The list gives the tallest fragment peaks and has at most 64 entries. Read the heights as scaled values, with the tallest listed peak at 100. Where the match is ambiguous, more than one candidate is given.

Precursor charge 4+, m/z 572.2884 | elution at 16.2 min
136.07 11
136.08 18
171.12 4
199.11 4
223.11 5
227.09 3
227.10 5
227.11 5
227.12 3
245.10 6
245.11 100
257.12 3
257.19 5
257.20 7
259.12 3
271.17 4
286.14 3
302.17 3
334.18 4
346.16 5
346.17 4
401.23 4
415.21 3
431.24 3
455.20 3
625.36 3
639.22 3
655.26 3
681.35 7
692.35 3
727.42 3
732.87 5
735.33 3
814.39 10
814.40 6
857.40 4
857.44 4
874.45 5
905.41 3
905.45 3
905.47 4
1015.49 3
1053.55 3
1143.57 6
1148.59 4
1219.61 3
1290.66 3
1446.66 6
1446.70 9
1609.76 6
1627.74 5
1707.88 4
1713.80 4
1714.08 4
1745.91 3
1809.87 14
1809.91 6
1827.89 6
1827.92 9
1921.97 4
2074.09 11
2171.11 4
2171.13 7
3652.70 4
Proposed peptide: TPSKQSNNKYAASSYLSLTPE
Confidence: near certain
Modifications: none
Mass error: +3.0 ppm
Intensity explained: 54%
Bond coverage: 11 of 20
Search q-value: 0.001
Precursor neutral mass: 2285.124 Da
Stretches of unproven order: T1-P2, K4-N8, K9-Y10, L16-S17, P20-E21
What each peak is: 245.11 (y2), 346.16 (y3), 199.11 (b2), 286.14 (b3), 857.40 (b8), 1148.59 (b10), 1219.61 (b11), 1290.66 (b12), 732.87 (b14²⁺), 1627.74 (b15), 814.39 (b15²⁺), 1827.89 (b17), 681.35 (b19³⁺), 227.10 (y2-H2O), 1446.70 (b14-H2O), 1609.76 (b15-H2O), 1809.87 (b17-H2O), 905.45 (b17-H2O²⁺), 171.12 (a2), 1143.57 (precursor²⁺), 302.17 (int(SLT)), 136.08 (Imm-Y)

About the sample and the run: The sample was taken from Homo sapiens. Sample details: run type: fraction series; strain: IHW09013; material: HLA-homozygous B lymphoblastoid cells; medium: RPMI with 15% fetal bovine serum and sodium pyruvate; extract: HLA-DQ-bound peptides (SPVL3 antibody affinity eluate); fraction: RP-HPLC fraction 21. Prep note: protease digestion skipped. The instrument was TripleTOF 5600.